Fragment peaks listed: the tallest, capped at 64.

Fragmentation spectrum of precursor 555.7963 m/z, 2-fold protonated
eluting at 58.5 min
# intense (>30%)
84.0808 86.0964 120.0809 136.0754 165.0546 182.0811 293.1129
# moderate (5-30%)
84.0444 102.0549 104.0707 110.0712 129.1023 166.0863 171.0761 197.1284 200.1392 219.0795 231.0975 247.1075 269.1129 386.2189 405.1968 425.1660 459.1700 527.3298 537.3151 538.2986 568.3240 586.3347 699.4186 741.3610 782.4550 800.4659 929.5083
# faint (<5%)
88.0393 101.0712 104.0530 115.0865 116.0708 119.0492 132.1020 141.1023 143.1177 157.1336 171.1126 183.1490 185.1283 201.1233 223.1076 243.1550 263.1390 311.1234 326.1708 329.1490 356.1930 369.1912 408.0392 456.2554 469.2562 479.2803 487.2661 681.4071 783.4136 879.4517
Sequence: KAWTVLTEY, 0.99
Modifications: none
Elemental formula: C53H79N11O15
Intensity explained: 61%
Protein match: Bifunctional 3'-phosphoadenosine 5'-phosphosulfate synthase 1 (PAPSS1, O43252)
Species: Homo sapiens
Precursor neutral mass: 1109.578 Da
Explained peaks:
y1 182.0811
imm. L/I 86.0964
imm. Y 136.0754
y2-H2O 293.1129
imm. K-NH3 84.0808
imm. E 102.0549
b5 586.3347
internal TE 231.0975
b7-H2O 782.4550
b6 699.4186
imm. E-H2O 84.0444
b7 800.4659
b5-H2O 568.3240
b8 929.5083
b3 386.2189
b2 200.1392
b6-H2O 681.4071
internal TV 201.1233
b3-NH3 369.1912
y2 311.1234
b4-H2O 469.2562
b8-H2O++ 456.2554
b4 487.2661

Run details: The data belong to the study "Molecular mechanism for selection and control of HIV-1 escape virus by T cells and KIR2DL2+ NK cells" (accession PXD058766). Organisms in this study: Homo sapiens and Human immunodeficiency virus 1. Conditions of this sample: strain: CD4.221-C*12:02; material: B lymphoblastoid cells; treatment: HIV-1 NL4-3 PolV472A infection; genotype: virus Pol V472A mutant; time: 3 days post infection; extract: HLA class I peptides (W6/32 immunoprecipitation); fraction: odd fraction pool. Take into account that no protease digestion was applied to these peptides. Note that the instrument was Q Exactive HF.